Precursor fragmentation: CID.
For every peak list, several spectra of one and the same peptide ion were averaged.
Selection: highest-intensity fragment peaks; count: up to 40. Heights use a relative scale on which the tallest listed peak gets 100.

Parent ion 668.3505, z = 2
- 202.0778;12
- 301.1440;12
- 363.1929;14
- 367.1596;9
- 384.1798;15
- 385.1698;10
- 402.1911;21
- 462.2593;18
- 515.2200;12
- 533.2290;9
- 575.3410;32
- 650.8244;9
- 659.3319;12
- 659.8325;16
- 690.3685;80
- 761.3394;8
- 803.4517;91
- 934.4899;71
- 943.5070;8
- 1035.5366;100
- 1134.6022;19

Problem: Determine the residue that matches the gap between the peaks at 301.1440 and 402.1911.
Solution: Gap of 101.0471 observed, consistent with residue mass 101.0477 for threonine (T).

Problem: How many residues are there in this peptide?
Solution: 12 residues in total.

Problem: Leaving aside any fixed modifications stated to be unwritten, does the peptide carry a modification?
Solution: No modifications to list.

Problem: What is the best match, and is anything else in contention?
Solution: SNVTMLDIVSTR
Match confidence: secure

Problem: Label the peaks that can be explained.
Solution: 363.1929 (y3 +STR) | 462.2593 (y4 +V) | 575.3410 (y5 +I) | 690.3685 (y6 +D) | 803.4517 (y7 +L) | 934.4899 (y8 +M) | 1035.5366 (y9 +T) | 1134.6022 (y10 +V) | 202.0778 (b2 +SN) | 301.1440 (b3 +V) | 402.1911 (b4 +T) | 533.2290 (b5 +M) | 761.3394 (b7 +LD) | 384.1798 (b4-H2O) | 385.1698 (b4-NH3) | 515.2200 (b5-H2O) | 659.3319 (precursor-H2O++) | 659.8325 (precursor-NH3++)

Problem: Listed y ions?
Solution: y3, y4, y5, y6, y7, y8, y9 and y10.

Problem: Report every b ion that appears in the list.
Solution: b2, b3, b4, b5 and b7.

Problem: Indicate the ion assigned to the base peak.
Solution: m/z 1035.5366 is y9: the last 9 residues (TMLDIVSTR), charge 1+.